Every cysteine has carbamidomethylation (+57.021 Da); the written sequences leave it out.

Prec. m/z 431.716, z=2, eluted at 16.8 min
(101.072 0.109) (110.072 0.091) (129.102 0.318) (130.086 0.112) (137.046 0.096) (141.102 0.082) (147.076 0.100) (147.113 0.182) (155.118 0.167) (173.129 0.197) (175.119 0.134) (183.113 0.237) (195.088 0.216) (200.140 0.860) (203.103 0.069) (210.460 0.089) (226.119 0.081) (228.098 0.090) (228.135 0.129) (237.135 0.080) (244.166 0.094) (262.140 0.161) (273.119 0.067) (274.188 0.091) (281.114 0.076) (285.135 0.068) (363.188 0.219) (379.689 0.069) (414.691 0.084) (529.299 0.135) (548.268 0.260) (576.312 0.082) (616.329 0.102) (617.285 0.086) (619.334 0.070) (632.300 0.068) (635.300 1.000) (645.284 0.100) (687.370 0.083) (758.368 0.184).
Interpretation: NLSGQTDK
How sure: 0.99
Lower-ranked matches: none
Modifications: none
Formula: C34H59N11O15
Theoretical neutral mass: 861.4192 Da
Share of listed intensity explained: 54%
Cleavages seen: 5 of 7
Protein match: Alpha-2-macroglobulin-like protein 1 (A2ML1, A8K2U0)
Location: 281-288
Taxon: Homo sapiens
Precursor neutral mass: 861.417 Da
Stretches of unproven order: N1-L2, G4-Q5
Annotated peaks:
m/z 101.072: immonium Q
m/z 129.102: y1-H2O
m/z 130.086: y1-NH3
m/z 147.113: y1
m/z 200.140: a2
m/z 228.135: b2
m/z 262.140: y2
m/z 273.119: int. SGQ
m/z 363.188: y3
m/z 548.268: y5
m/z 617.285: y6-H2O
m/z 635.300: y6

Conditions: organism=Homo sapiens. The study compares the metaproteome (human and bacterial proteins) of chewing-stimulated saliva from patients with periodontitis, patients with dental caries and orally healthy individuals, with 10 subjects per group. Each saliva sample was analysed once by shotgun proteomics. Experimental condition: material: stimulated saliva; extract: LysC and trypsin digest; method: nano-LC C18 reversed phase, Q Exactive HF, top12 DDA HCD. Digestion enzyme: trypsin. The fragmentation method was HCD.